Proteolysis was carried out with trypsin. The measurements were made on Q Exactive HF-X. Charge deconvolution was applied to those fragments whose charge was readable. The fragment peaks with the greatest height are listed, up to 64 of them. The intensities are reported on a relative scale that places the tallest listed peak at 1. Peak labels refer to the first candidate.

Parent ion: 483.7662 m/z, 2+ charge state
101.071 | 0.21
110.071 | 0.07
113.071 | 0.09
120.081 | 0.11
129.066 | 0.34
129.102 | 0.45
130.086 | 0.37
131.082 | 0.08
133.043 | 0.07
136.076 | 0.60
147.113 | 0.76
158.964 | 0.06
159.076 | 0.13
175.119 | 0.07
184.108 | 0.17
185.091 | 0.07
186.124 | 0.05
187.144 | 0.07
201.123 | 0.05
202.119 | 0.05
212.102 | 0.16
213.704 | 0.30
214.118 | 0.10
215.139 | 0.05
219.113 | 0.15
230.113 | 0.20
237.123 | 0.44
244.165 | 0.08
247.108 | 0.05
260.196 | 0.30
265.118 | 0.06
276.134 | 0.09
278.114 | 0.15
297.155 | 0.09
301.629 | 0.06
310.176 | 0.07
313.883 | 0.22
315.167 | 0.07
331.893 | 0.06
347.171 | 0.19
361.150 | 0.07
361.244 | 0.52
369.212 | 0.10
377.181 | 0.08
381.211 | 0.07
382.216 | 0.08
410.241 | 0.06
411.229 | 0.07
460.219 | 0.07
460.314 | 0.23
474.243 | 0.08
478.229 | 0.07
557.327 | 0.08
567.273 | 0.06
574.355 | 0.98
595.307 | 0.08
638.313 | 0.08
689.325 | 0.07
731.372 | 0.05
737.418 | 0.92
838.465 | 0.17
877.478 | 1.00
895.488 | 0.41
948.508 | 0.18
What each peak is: 147.113 [y1 +K] | 260.196 [y2 +L] | 361.244 [y3 +T] | 460.314 [y4 +V] | 574.355 [y5 +N] | 737.418 [y6 +Y] | 369.212 [y6^2] | 838.465 [y7 +T] | 895.488 [y8 +G] | 129.066 [b2 +AG] | 230.113 [b3 +T] | 129.102 [y1-H2O] | 130.086 [y1-NH3] | 557.327 [y5-NH3] | 877.478 [y8-H2O] | 212.102 [b3-H2O] | 689.325 [b7-H2O] | 101.071 [a2] | 202.119 [a3] | 131.082 [internal GT-CO] | 159.076 [internal GT] | 186.124 [internal NV-CO] | 187.144 [internal TL-CO] | 201.123 [internal VT] | 214.118 [internal NV] | 215.139 [internal TL] | 237.123 [internal TY-CO] | 247.108 [internal TY-H2O] | 265.118 [internal TY] | 278.114 [internal YN] | 297.155 [internal NVT-H2O] | 315.167 [internal NVT] | 377.181 [internal YNV] | 478.229 [internal TYNV] | 136.076 [Y immonium]
Assignment: AGTYNVTLK
Reliability: 0.99
Monoisotopic mass: 965.5182 Da
Backbone bonds with an ion: 8 of 8
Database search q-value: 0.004
Neutral mass: 965.518 Da
Order not fixed by the main ion series: none